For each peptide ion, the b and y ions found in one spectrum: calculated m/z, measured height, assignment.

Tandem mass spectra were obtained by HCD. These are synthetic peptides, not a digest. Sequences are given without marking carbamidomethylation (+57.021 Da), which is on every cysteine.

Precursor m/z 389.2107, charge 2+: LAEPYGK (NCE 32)
(147.113, 8.7) (y1),
(185.128, 37.7) (b2),
(204.134, 52.8) (y2),
(232.629, 1.8) (y4²⁺),
(314.171, 1.8) (b3),
(367.198, 27.8) (y3),
(464.250, 100.0) (y4),
(593.293, 10.0) (y5),
(664.330, 30.3) (y6)

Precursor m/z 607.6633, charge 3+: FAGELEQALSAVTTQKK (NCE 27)
(147.113, 1.8) (y1),
(219.113, 29.0) (b2),
(275.208, 1.5) (y2),
(276.134, 4.7) (b3),
(303.184, 0.2) (y5²⁺),
(352.719, 0.9) (y6²⁺),
(388.237, 0.9) (y7²⁺),
(403.266, 1.1) (y3),
(405.177, 4.4) (b4),
(431.753, 2.8) (y8²⁺),
(488.295, 1.8) (y9²⁺),
(504.314, 2.6) (y4),
(518.261, 1.6) (b5),
(523.814, 1.6) (y10²⁺),
(587.843, 5.0) (y11²⁺),
(605.362, 7.4) (y5),
(647.304, 1.0) (b6),
(652.364, 12.2) (y12²⁺),
(704.430, 5.3) (y6),
(708.906, 23.4) (y13²⁺),
(773.428, 5.5) (y14²⁺),
(775.362, 1.9) (b7),
(775.467, 5.4) (y7),
(801.938, 100.0) (y15²⁺),
(837.457, 30.0) (y16²⁺),
(846.399, 4.5) (b8),
(862.499, 13.7) (y8),
(959.483, 0.5) (b9),
(975.583, 5.3) (y9),
(1046.620, 3.9) (y10),
(1174.679, 1.6) (y11),
(1303.722, 0.8) (y12)

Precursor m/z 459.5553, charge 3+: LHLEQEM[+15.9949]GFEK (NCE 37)
(147.113, 25.3) (y1),
(251.150, 100.0) (b2),
(276.155, 17.9) (y2),
(311.171, 1.2) (b5²⁺),
(364.234, 40.2) (b3),
(423.224, 9.6) (y3),
(449.210, 3.3) (b7²⁺),
(480.245, 36.8) (y4),
(493.277, 15.7) (b4),
(621.336, 7.5) (b5),
(627.281, 7.4) (y5),
(750.378, 5.0) (b6),
(756.323, 1.8) (y6)